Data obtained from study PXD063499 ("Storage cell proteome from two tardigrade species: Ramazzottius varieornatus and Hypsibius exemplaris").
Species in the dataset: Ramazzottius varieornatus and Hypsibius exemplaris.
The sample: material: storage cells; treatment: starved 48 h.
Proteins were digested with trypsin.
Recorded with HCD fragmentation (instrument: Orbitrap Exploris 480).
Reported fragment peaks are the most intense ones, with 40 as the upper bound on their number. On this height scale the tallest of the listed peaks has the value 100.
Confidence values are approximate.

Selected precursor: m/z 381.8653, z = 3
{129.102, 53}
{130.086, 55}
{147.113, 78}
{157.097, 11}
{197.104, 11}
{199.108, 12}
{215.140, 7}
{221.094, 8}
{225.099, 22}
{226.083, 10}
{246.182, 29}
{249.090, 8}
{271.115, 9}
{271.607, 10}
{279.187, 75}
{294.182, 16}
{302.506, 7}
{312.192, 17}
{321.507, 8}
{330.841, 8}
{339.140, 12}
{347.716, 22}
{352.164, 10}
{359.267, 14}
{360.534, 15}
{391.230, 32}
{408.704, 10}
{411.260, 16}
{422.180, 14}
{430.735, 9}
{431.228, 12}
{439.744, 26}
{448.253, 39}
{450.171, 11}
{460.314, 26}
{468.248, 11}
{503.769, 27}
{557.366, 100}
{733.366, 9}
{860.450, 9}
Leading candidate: M(ox)TNSHPTLVK [99%]
Mods: oxidation on M1 | Molecular formula: C48H82N14O16S | Theoretical neutral mass: 1142.5754 Da | Error: -1.2 ppm | Share of listed intensity explained: 80% | Backbone bonds with an ion: 8 of 9 | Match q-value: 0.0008 | Protein's organism: Ramazzottius varieornatus | Precursor neutral mass: 1142.574 Da | Cleavage: one end was not made by the enzyme
Fragment matches: y1 +K at 147.11; y2 +V at 246.18; y3 +L at 359.27; y4 +T at 460.31; y5 +P at 557.37; y5++ at 279.19; y6++ +H at 347.72; y7++ +S at 391.23; y8++ +N at 448.25; b2 +M(ox)T at 249.09; b4 +NS at 450.17; y1-H2O at 129.10; y1-NH3 at 130.09; y8-NH3++ at 439.74; a2 at 221.09; p-CH4SO+++ at 360.53; int(SH-CO) at 197.10; int(PT) at 199.11; int(TL) at 215.14; int(SH) at 225.10; int(PTL-H2O) at 294.18; int(PTL) at 312.19; int(NSH) at 339.14; int(PTLV) at 411.26